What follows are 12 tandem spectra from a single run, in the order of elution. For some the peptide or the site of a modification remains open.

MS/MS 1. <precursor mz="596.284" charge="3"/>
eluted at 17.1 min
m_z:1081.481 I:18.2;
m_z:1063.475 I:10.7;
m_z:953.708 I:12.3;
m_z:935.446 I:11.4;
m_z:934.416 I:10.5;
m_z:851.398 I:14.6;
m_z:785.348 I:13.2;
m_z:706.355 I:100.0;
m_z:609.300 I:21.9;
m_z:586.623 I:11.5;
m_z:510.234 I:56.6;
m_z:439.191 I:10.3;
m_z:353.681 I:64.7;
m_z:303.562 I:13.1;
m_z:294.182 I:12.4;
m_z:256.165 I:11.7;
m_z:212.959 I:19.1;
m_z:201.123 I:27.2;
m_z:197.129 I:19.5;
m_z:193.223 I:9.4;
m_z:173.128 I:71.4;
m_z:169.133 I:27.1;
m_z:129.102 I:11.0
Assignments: y3 = 439.191, y4 = 510.234, y5 = 609.300, y6 = 706.355, y6^2 = 353.681, b2 = 201.123, b8 = 851.398, b10 = 1081.481, y14-NH3^2 = 785.348, b10-H2O = 1063.475, a2 = 173.128, int(PV-CO) = 169.133, int(PV) = 197.129
ID: TVQQHAGETEPVATM[+31.9898]R
Probability correct: 40%

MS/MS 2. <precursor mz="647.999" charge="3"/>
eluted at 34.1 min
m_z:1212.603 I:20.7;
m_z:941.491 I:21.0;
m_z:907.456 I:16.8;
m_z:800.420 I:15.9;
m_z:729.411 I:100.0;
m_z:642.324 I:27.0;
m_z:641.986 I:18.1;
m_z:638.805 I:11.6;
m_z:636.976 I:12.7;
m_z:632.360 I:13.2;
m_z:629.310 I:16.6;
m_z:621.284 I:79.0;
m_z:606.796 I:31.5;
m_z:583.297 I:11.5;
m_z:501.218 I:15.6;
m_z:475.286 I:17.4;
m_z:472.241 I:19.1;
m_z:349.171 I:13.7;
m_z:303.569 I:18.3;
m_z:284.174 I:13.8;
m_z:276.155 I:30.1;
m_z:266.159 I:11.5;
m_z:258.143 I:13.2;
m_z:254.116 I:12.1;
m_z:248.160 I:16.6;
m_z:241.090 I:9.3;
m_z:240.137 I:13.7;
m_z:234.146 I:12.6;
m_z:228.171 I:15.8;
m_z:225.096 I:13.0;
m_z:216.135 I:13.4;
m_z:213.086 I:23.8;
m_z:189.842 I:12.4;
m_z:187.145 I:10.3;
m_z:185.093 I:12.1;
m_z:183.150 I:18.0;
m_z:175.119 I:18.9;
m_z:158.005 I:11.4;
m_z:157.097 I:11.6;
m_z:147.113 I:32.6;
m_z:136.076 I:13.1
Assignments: y1 = 147.113, y3 = 349.171, y6 = 632.360, y7 = 729.411, y9 = 941.491, y12 = 1212.603, b2 = 228.171, b4 = 472.241, b11^2 = 606.796, prec-NH3^3 = 641.986, prec-NH3^3 iso1 = 642.324
ID: KVEDEKPSSPDPGILSDK with an M+1 precursor
Probability correct: 90%
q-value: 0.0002

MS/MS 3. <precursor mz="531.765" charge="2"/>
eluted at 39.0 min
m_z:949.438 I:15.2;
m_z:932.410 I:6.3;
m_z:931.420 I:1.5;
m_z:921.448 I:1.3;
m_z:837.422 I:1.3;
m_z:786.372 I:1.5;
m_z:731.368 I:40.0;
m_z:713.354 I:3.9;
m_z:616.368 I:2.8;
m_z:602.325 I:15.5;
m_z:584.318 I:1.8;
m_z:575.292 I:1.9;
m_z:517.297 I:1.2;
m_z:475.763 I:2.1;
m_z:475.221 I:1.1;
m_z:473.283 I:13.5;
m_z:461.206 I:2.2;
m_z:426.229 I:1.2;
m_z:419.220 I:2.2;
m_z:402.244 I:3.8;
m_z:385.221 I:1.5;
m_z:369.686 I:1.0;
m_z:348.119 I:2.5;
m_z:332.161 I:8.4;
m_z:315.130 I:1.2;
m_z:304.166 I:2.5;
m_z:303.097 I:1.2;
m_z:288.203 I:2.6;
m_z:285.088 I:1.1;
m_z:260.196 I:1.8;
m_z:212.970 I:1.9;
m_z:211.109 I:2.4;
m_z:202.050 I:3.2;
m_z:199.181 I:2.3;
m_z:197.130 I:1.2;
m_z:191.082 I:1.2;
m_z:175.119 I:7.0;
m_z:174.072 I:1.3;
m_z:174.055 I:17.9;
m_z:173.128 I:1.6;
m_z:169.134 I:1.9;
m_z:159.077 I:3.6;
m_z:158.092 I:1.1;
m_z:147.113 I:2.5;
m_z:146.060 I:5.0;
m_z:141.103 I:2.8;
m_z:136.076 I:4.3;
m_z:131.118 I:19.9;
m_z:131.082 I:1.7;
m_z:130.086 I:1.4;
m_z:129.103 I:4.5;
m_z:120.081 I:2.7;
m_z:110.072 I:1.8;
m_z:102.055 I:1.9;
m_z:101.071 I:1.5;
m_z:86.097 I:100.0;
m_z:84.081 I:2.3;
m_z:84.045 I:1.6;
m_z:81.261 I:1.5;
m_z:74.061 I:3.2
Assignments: y1 = 175.119, y2 = 288.203, y3 = 402.244, y4 = 473.283, y5 = 602.325, y6 = 731.368, y7 = 949.438, y7^2 = 475.221, b2 = 332.161, b3 = 461.206, y1-NH3 = 158.092, y3-NH3 = 385.221, y5-H2O = 584.318, y6-H2O = 713.354, y7-H2O = 931.420, y7-NH3 = 932.410, a2 = 304.166, int(EAN) = 315.130, int(W[+31.9898]E) = 348.119, E-H2O immonium = 84.045, L/I immonium = 86.097, E immonium = 102.055
ID: IW[+31.9898]EEANLR
Probability correct: 90%
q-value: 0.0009

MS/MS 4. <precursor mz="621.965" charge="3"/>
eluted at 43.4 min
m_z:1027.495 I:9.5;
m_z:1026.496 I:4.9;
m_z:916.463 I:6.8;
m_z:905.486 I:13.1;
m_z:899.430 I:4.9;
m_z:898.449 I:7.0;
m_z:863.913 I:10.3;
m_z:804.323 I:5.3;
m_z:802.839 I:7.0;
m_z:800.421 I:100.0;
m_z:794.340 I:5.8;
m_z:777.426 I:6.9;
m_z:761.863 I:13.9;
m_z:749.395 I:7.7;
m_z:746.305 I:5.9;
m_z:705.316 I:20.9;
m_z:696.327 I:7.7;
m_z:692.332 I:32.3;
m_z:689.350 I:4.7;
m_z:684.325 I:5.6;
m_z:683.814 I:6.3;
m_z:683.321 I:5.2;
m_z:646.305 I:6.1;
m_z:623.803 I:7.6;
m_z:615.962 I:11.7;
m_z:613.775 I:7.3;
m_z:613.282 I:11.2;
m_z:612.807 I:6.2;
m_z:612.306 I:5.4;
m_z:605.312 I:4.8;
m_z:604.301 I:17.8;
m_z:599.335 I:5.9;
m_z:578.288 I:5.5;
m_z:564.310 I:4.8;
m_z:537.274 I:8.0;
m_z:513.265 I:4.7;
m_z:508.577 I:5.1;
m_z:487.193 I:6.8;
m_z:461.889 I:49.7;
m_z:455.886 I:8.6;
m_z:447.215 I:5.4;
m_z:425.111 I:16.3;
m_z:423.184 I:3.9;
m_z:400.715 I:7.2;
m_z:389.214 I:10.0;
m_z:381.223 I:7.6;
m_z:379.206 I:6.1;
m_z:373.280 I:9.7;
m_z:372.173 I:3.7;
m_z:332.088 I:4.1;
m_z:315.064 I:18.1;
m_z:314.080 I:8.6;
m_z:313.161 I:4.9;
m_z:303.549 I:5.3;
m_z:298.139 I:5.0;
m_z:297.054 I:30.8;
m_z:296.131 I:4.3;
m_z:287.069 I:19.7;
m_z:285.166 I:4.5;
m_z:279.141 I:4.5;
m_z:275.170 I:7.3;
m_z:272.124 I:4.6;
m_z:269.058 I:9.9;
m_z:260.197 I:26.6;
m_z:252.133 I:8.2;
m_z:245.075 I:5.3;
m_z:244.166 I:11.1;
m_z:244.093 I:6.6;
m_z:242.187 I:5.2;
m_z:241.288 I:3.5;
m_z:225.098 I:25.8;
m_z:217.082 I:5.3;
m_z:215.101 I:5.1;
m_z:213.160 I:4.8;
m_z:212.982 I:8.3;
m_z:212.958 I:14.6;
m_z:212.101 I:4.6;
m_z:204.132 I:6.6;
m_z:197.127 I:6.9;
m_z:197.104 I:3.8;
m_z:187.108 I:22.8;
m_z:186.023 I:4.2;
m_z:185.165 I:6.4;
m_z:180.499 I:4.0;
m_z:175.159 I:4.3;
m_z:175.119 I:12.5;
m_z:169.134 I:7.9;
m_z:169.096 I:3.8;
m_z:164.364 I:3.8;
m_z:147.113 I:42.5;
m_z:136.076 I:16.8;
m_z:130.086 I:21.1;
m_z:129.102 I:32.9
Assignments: y1 = 147.113, y2 = 260.197, y3 = 373.280, y6 = 777.426, y6^2 = 389.214, y7 = 905.486, y11^2 = 689.350, y14^2 = 863.913, b2 = 225.098, b4 = 487.193, b12^2 = 746.305, y1-H2O = 129.102, y1-NH3 = 130.086, y2-H2O = 242.187, y5-NH3 = 604.301, y8-NH3^2 = 513.265, b7-H2O = 804.323, b10-H2O^2 = 613.282, b10-NH3^2 = 613.775, b13-NH3^2 = 794.340, a2 = 197.104, prec-H2O^3 = 615.962
ID: HSFDTFSHQRPC[+47.9847]LLK
Probability correct: 85%
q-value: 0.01

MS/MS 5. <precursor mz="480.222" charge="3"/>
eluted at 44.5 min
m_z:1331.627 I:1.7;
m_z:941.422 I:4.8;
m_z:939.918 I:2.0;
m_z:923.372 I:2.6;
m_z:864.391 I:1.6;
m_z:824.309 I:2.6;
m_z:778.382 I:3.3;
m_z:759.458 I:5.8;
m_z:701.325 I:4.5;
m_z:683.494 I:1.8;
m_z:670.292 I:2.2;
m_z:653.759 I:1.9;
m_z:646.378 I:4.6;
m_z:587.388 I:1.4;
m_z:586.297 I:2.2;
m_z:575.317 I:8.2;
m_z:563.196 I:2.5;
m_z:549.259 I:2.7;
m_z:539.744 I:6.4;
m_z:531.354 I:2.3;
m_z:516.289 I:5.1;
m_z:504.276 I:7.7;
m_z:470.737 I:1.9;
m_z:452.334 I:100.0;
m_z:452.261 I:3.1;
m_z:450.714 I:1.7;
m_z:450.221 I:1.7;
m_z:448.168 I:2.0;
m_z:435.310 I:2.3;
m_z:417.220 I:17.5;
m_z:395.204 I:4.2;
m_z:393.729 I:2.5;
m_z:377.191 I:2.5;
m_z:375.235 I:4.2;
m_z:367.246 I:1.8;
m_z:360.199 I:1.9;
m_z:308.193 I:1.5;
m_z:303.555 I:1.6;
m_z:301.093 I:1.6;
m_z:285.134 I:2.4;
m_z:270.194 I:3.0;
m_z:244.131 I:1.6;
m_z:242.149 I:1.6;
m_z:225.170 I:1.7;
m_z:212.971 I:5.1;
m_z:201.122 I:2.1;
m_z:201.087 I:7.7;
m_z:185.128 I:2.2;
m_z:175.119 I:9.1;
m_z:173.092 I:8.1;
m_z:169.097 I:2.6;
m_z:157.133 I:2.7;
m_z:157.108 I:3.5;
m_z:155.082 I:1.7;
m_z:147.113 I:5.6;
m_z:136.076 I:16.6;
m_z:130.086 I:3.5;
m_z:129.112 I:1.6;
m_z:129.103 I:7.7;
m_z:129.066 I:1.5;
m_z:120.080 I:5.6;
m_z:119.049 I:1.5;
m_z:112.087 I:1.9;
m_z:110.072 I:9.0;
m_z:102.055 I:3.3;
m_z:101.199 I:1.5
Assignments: y1 = 175.119, y3 = 360.199, y4 = 417.220, y5 = 516.289, y7 = 778.382, y8 = 941.422, y9^2 = 539.744, y11^2 = 670.292, b7 = 923.372, y1-H2O = 157.108, H immonium = 110.072, R-NH3 immonium = 112.087, F immonium = 120.080, R immonium = 129.112
ID: VNFHM[+31.9898]FDVGGQR
Probability correct: 90%
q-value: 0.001

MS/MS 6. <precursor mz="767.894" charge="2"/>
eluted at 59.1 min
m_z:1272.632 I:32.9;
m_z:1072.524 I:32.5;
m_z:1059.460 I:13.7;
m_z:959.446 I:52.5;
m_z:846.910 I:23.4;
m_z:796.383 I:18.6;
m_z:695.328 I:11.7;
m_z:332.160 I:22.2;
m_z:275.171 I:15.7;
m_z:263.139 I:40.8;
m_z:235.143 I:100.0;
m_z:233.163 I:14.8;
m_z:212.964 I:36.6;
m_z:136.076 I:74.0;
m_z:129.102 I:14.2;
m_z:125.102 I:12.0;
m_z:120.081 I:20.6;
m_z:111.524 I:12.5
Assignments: y3 = 275.171, y6 = 695.328, y7 = 796.383, y8 = 959.446, y9 = 1072.524, y11 = 1272.632, b2 = 263.139, y1-H2O = 129.102, b3-H2O = 332.160, a2 = 235.143, Y immonium = 136.076
ID: YVSLIYTNYE[+14.0157]AGK
Probability correct: 85%
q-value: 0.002

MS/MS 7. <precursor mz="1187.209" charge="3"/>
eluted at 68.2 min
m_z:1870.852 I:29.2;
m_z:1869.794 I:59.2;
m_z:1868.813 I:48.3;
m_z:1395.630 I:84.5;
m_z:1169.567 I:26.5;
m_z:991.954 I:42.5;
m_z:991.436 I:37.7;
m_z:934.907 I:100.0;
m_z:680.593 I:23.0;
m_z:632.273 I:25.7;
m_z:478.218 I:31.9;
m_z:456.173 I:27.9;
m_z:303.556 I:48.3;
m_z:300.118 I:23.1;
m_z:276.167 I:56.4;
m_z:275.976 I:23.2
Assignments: y2 = 276.167, y4 = 478.218, y12 = 1395.630, y17 = 1868.813, y17^2 = 934.907, y18^2 = 991.436, int(PDS) = 300.118, int(DENP) = 456.173
ID: TSVISDENPEQNYVLPDSSSPENTSLEFSDTR with an M+2 precursor
Probability correct: 55%

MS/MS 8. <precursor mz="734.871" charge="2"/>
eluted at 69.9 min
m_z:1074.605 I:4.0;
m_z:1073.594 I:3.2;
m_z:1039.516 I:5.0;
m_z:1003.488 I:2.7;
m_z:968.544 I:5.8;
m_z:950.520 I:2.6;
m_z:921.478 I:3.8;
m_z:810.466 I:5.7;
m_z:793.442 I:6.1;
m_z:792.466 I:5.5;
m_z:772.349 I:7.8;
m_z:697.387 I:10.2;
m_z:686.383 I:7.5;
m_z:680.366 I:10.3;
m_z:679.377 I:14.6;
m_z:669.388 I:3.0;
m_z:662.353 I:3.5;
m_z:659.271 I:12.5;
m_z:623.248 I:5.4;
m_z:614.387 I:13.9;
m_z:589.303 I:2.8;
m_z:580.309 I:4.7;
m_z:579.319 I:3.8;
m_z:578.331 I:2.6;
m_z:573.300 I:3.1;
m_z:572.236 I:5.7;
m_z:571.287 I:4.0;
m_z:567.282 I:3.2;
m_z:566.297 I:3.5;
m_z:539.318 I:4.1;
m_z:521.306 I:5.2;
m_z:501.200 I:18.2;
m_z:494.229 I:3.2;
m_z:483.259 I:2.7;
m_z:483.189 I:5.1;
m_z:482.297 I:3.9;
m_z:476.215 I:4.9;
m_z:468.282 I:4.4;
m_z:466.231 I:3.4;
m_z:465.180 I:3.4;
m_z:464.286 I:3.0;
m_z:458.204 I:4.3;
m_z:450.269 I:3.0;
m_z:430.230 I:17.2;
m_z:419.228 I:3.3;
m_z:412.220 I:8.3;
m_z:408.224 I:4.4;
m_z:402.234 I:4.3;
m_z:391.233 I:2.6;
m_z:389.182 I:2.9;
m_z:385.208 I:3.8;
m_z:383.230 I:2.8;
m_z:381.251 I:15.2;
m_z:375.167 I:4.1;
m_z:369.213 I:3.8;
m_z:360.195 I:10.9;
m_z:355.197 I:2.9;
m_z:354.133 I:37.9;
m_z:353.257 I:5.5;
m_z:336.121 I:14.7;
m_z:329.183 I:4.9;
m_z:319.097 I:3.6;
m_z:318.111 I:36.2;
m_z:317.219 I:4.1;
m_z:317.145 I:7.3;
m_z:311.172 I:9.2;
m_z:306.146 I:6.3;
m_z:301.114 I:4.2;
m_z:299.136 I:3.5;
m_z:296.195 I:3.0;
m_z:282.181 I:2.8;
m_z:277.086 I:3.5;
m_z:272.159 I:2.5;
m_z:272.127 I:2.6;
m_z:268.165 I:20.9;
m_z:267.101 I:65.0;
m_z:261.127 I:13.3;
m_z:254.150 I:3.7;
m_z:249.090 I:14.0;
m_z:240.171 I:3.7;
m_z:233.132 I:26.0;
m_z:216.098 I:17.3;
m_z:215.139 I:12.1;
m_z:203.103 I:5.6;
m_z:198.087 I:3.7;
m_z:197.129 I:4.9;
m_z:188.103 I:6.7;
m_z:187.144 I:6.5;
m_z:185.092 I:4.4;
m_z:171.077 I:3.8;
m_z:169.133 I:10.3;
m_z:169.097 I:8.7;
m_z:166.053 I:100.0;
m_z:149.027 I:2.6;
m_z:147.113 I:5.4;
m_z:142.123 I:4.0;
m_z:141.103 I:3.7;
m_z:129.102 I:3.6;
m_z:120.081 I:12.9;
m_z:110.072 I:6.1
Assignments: y1 = 166.053, y2 = 267.101, y3 = 354.133, y4 = 501.200, y5 = 572.236, y6 = 659.271, y7 = 772.349, y10 = 1039.516, b2 = 215.139, b3 = 329.183, b4 = 430.230, b7 = 697.387, b8 = 810.466, b10 = 968.544, y2-CH4SO = 203.103, y2-H2O = 249.090, y3-H2O = 336.121, y4-H2O = 483.189, b2-H2O = 197.129, b3-H2O = 311.172, b4-H2O = 412.220, b6-H2O = 580.309, b7-H2O = 679.377, b7-NH3 = 680.366, b8-H2O = 792.466, b8-NH3 = 793.442, b10-H2O = 950.520, a2 = 187.144, a4 = 402.234, a7 = 669.388, int(PA-CO) = 141.103, int(PA) = 169.097, int(TN-CO) = 188.103, int(TN-H2O) = 198.087, int(TN) = 216.098, int(ISA-H2O) = 254.150, int(PAV) = 268.165, int(ISA) = 272.159, int(TNT-H2O) = 299.136, int(SAF) = 306.146, int(TNT) = 317.145, int(TPAV) = 369.213, int(PAVI) = 381.251, int(ISAF) = 419.228, int(PAVIS) = 468.282, int(PAVISA) = 539.318, F immonium = 120.081
ID: LTNTPAVISAFSTM[+15.9949]
Probability correct: 99%
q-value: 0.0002

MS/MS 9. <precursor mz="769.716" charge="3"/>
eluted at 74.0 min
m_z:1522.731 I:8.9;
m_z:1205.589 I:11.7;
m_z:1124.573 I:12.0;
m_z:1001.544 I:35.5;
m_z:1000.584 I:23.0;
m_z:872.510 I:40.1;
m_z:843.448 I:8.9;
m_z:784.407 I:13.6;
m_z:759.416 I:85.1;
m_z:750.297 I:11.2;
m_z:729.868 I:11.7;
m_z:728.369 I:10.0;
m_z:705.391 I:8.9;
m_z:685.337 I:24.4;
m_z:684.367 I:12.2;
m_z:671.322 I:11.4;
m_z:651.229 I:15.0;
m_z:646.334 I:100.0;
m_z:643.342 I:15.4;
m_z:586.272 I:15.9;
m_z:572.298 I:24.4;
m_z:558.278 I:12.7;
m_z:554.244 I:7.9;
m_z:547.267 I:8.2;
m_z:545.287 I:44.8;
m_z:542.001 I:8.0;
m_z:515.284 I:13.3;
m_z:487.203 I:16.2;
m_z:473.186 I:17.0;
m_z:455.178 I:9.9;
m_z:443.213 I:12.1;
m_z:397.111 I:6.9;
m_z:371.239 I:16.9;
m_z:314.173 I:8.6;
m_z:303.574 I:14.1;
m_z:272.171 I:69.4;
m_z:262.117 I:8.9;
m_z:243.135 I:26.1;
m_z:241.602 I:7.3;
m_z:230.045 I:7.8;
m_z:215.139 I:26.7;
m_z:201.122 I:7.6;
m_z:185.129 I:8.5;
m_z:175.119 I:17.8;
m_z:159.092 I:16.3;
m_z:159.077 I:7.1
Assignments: y1 = 175.119, y2 = 272.171, y3 = 371.239, y4 = 545.287, y5 = 646.334, y6 = 759.416, y7 = 872.510, y8 = 1001.544, y10 = 1205.589, y13 = 1522.731, b2 = 243.135, b4 = 487.203, b5 = 586.272, b6 = 685.337, b7 = 784.407, a2 = 215.139, a5 = 558.278, int(TG) = 159.077, int(VT) = 201.122, int(DVV) = 314.173, int(EDVV) = 443.213, int(EEDV) = 473.186
ID: IEEDVVVTDTGM[+15.9949]ELLTC[+71.0371]VPR with an M+1 precursor
Probability correct: 99%
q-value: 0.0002

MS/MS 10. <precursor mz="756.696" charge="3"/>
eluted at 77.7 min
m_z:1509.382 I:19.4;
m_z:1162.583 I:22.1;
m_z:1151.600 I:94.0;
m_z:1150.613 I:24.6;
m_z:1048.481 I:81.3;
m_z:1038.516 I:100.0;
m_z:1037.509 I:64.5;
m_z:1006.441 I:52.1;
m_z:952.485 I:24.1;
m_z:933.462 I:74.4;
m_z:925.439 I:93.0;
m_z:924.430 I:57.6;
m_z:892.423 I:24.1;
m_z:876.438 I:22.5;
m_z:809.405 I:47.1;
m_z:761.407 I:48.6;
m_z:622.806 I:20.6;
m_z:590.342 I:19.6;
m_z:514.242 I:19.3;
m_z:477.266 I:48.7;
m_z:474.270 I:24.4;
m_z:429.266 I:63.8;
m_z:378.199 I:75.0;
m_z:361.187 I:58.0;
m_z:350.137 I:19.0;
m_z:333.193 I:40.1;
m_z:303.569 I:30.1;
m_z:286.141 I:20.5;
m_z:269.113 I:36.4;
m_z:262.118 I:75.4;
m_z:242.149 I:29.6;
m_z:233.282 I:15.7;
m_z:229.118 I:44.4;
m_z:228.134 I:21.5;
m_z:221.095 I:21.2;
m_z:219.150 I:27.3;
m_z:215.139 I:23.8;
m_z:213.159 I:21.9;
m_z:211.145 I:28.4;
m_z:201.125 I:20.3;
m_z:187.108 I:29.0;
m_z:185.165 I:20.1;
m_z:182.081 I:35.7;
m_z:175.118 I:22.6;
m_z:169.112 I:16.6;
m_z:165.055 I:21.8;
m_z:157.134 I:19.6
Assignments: y4 = 378.199, y5 = 477.266, y6 = 590.342, y8 = 761.407, y9 = 876.438, y10 = 933.462, y11 = 1048.481, b2 = 221.095, b3 = 350.137, b9 = 1006.441, int(GID) = 286.141
ID: YGELEEGIDVLDGDGNLVGSSK with an M+2 precursor
Probability correct: 90%
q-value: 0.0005

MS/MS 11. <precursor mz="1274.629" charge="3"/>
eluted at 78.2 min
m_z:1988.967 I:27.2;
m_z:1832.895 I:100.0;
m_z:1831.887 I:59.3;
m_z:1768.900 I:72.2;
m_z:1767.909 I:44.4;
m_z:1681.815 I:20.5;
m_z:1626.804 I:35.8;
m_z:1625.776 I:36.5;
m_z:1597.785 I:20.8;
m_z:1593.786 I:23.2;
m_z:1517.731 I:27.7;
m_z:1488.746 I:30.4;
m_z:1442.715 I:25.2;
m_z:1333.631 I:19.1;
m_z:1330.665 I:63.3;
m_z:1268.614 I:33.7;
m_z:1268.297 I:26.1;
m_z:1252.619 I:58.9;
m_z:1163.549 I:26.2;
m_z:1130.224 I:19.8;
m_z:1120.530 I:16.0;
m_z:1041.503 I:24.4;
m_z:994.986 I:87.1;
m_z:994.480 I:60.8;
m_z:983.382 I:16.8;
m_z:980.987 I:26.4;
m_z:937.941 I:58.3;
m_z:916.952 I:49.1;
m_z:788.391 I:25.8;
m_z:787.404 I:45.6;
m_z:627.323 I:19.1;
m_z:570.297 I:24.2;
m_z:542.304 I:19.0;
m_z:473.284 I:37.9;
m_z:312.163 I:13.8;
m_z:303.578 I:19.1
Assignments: y4 = 473.284, y7 = 787.404, y10 = 1120.530, y12 = 1330.665, y14 = 1488.746, y17 = 1831.887, b5 = 570.297, b6 = 627.323, b11 = 1041.503, b13 = 1333.631, b15 = 1517.731, b18^2 = 937.941, b19^2 = 994.480, a5 = 542.304, b19^2 iso1 = 994.986, y17 iso1 = 1832.895
ID: AFITHGGSNGVYEAIYHGIPM[+15.9949]VGTPLFADQADNIAR with an M+3 precursor
Probability correct: 80%
Not ruled out: AFITHGGSNGVYEAIYHGIP[+15.9949]MVGTPLFADQADNIAR with an M+3 precursor (5%)
The fragments leave the site open.

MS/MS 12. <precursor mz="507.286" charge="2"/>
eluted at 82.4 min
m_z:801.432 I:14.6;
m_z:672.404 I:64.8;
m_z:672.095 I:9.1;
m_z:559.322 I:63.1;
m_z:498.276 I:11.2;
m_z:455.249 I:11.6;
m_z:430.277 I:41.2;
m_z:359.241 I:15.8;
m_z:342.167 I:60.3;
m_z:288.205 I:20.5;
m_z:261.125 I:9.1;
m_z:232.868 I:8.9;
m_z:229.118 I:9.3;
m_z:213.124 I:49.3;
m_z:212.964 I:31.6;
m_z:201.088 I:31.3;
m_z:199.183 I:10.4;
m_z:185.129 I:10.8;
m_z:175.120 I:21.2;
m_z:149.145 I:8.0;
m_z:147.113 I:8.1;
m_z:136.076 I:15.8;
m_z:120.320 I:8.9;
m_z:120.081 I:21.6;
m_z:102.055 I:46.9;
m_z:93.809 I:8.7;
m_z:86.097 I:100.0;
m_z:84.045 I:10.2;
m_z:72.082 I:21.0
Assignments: y1 = 175.120, y2 = 288.205, y3 = 359.241, y4 = 430.277, y5 = 559.322, y6 = 672.404, y7 = 801.432, b2 = 213.124, b3 = 342.167, b4 = 455.249, a2 = 185.129, prec-H2O^2 = 498.276, int(AE) = 201.088, E-H2O immonium = 84.045, L/I immonium = 86.097, E immonium = 102.055
ID: [+27.9949]-LAELEAALR
Probability correct: 90%
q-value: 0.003

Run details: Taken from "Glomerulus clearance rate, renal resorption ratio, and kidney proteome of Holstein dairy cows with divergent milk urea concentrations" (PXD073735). Sample from Bos taurus. Conditions of this sample: strain: German Holstein; material: kidney cortex and medulla; medium: total mixed ration, 15% crude protein. Enzymatic digestion was performed using trypsin. The instrument in this experiment was Q Exactive HF.